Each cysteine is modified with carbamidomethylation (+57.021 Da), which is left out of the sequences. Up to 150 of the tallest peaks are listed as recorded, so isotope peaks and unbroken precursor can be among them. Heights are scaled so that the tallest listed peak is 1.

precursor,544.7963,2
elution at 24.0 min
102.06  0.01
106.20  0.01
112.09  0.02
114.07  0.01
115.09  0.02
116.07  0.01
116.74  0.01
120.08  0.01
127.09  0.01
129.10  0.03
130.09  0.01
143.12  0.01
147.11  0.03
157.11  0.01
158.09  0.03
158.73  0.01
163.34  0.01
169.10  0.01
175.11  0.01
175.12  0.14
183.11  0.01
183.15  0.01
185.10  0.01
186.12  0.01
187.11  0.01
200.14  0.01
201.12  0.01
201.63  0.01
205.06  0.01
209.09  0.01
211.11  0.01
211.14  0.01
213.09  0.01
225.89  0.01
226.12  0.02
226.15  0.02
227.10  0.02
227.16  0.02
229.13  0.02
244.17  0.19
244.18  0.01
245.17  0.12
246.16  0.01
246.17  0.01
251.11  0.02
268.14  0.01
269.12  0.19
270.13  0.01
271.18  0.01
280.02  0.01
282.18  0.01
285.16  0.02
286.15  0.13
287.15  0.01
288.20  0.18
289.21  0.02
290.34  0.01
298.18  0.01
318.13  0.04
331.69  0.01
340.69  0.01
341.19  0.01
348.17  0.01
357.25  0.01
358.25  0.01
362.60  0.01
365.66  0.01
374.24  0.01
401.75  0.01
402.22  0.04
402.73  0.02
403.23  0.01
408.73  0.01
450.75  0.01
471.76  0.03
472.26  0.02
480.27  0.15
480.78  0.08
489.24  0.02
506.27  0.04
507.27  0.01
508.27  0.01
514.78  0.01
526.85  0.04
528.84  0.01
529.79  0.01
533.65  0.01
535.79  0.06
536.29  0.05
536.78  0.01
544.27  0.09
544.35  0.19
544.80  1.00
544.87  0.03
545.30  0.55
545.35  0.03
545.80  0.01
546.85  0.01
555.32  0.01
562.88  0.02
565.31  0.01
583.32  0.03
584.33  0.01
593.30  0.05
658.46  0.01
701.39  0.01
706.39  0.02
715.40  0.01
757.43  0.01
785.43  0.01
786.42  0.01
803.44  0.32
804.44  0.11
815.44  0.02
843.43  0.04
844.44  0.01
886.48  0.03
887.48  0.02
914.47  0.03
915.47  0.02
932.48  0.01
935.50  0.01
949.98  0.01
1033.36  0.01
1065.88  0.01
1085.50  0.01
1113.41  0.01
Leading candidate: ERPLSPYAR
Probability: 0.99
Other contenders: nothing close
Modifications: none
Precursor error: +0.6 ppm
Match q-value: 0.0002
Measured neutral mass: 1087.578 Da
Stretches of unproven order: none
Identified fragments:
102.06  a1
112.09  Imm-R-17
157.11  y1-18
158.09  y1-17
175.12  y1
183.11  internal LS-18
183.15  internal PL-28
201.12  internal LS
211.14  internal PL
229.13  y2-17
246.16  y2
268.14  b2-18
269.12  b2-17
270.13  b2-17 isotope
286.15  b2
287.15  b2 isotope
298.18  internal PLS
331.69  b6-18^2
340.69  b6^2
341.19  b6^2 isotope
402.22  y7^2
402.73  y7^2 isotope
403.23  y7^2 2nd isotope
471.76  y8-17^2
472.26  y8-17^2 isotope
480.27  y8^2
480.78  y8^2 isotope
489.24  y4-17
506.27  y4
507.27  y4 isotope
535.79  precursor-18^2
536.29  precursor-18^2 isotope
544.80  precursor^2
545.30  precursor^2 isotope
545.80  precursor^2 2nd isotope
555.32  a5
565.31  b5-18
583.32  b5
584.33  b5 isotope
593.30  y5
706.39  y6
785.43  y7-18
786.42  y7-17
803.44  y7
804.44  y7 isotope
815.44  a7
843.43  b7
844.44  b7 isotope
886.48  a8
887.48  a8 isotope
914.47  b8
915.47  b8 isotope

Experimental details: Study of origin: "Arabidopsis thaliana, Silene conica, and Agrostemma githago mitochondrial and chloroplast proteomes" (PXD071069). Recorded for this sample: organism: Arabidopsis thaliana; strain: Col-0; material: purified chloroplasts from rosette leaves; time: about 9 weeks after sowing; medium: potting mix, short day (10 h light); extract: PreOmics iST lysis, S-trap tryptic digest. The proteins underwent trypsin digestion. Instrument = Q Exactive HF; fragmentation = HCD.